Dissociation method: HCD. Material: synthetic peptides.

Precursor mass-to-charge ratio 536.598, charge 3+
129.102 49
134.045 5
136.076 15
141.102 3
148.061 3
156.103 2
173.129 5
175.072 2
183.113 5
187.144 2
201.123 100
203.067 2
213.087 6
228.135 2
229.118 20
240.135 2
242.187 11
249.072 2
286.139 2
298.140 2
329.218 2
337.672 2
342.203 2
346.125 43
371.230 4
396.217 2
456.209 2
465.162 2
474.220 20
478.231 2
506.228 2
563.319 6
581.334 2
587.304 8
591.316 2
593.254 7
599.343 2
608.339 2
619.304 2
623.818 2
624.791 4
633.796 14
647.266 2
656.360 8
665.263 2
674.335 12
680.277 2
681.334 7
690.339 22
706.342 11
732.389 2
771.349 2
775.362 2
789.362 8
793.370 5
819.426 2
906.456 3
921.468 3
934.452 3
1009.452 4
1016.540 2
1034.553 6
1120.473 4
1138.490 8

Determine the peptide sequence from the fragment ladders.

The precursor, m/z 536.598 with charge state 3+, has neutral mass 1606.772 Da.

y-ion series, C-terminus onward, starting at 19.018 (water plus a proton):
y1 134.045: +115.027 = D
y2 249.072: +115.027 = D
y3 346.125: +97.053 = P
y4 474.220: +128.095 = K
y5 587.304: +113.084 = L/I
y6 674.335: +87.031 = S
y7 789.362: +115.027 = D
y9 1009.452: +220.090 = maybe G + Y; order not shown
y10 1138.490: +129.038 = E
Remainder from the last y ion to MH+: 469.29 = unidentified residues

From a start of one proton (1.007), the b ions read from the N-terminal end:
b2 229.118: +228.111 = maybe D + L/I, or E + V, or M + P; order not shown
b3 342.203: +113.085 = L/I
b5 599.343: +257.140 = maybe E + K, or R + T; order not shown
b6 656.360: +57.017 = G
b7 819.426: +163.066 = Y
b8 934.452: +115.026 = D

Given the precursor mass, the b ion at 342.203 and the y ion at 1138.490 break bonds that are 128.09 apart: K

So far the sequence reads [228.111 Da]LKEGYDSLKPDD, with masses in place of the unread parts. Mass does not tell L from I, so L stands for either.

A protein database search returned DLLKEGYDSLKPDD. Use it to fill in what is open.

The gap of 228.111 is DL, calculated 228.111.
Whole peptide: calculated 1606.773 Da, measured 1606.772.

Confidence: 0.99
Fragment matches:
ion	m/z
y1	134.045
imm. Y	136.076
int. DS-28	175.072
a2	201.123
int. DS	203.067
int. PD	213.087
b2	229.118
int. LK	242.187
y2	249.072
int. SLK	329.218
y6^2	337.672
b3	342.203
y3	346.125
int. LKE	371.230
y4-18	456.209
int. EGYD	465.162
y4	474.220
int. KEGY	478.231
b5-18	581.334
y5	587.304
b5	599.343
y11-18^2	624.791
y11^2	633.796
b6	656.360
y6	674.335
y12-18^2	681.334
y12^2	690.339
y7-18	771.349
y7	789.362
b7	819.426
a8	906.456
b8	934.452
y9	1009.452
y10-18	1120.473
y10	1138.490